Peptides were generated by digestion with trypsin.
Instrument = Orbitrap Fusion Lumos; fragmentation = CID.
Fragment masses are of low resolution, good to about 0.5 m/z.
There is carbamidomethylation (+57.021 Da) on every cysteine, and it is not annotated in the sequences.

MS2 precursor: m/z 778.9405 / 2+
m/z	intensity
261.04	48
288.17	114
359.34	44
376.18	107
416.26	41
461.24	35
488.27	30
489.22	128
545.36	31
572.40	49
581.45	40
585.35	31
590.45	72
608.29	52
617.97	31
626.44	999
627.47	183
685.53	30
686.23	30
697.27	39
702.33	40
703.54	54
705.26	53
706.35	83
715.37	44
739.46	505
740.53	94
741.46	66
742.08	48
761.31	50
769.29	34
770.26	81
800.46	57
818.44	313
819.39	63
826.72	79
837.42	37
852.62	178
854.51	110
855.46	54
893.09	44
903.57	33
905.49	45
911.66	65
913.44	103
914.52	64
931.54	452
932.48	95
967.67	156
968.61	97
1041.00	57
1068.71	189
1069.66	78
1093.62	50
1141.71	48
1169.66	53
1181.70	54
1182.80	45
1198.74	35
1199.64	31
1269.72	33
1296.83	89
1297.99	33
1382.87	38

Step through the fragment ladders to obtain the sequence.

Precursor at m/z 778.9405 and 2+, hence neutral mass 1555.866 Da.

The y series goes from the C-terminus, and its starting value is water plus a proton (19.018):
y2 288.17: +269.15 = possibly L/I + R
y3 359.34: +71.17 = A
y4 416.26: +56.92 = G
y6 626.44: +210.18 = possibly L/I + P
y7 739.46: +113.02 = L/I
y8 852.62: +113.16 = L/I
y9 967.67: +115.05 = D
y10 1068.71: +101.04 = T
y12 1296.83: +228.12 = possibly D + L/I, or E + V, or M + P, or N + N
MH+ - last y ion: 260.04 = possibly E + M, or F + L/I, or L/I + M(+15.99), or P + Y

The b ions, taken from the N-terminus, build up from a proton (1.007):
b2 261.04: +260.03 = possibly E + M, or F + L/I, or L/I + M(+15.99), or P + Y
b3 376.18: +115.14 = D
b4 489.22: +113.04 = L/I
b5 590.45: +101.23 = T
b6 705.26: +114.81 = D
b7 818.44: +113.18 = L/I
b8 931.54: +113.10 = L/I
b10 1141.71: +210.17 = possibly L/I + P
b11 1198.74: +57.03 = G
b12 1269.72: +70.98 = A
b13 1382.87: +113.15 = L/I
From the final b ion to the full peptide (MH+, water subtracted): 155.99 = R

What the steps support is [gap 260.03]DLTDLL[gap 210.17]GALR; they leave the rest open. Any L could be I.

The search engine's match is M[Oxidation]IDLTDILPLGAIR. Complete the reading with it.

260.03 = M[Oxidation]I (calculated 260.119)
210.17 = PL (calculated 210.137)
Total: 1555.864 Da calculated, 1555.866 Da from the precursor.

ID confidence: almost certain, 99%
Marked peaks:
b2: 261.04
y2: 288.17
y3: 359.34
b3: 376.18
y4: 416.26
a4: 461.24
b4: 489.22
b5-H2O: 572.40
b5: 590.45
y6: 626.44
y6 13C: 627.47
b6: 705.26
y7: 739.46
y7 13C: 740.53
parent-H2O(2+): 770.26
b7-H2O: 800.46
b7: 818.44
b7 13C: 819.39
y8: 852.62
a8: 903.57
b8-H2O: 913.44
b8-H2O 13C: 914.52
b8: 931.54
b8 13C: 932.48
y9: 967.67
y9 13C: 968.61
y10: 1068.71
y10 13C: 1069.66
b10: 1141.71
b11: 1198.74
b11 13C: 1199.64
b12: 1269.72
y12: 1296.83
y12 13C: 1297.99
b13: 1382.87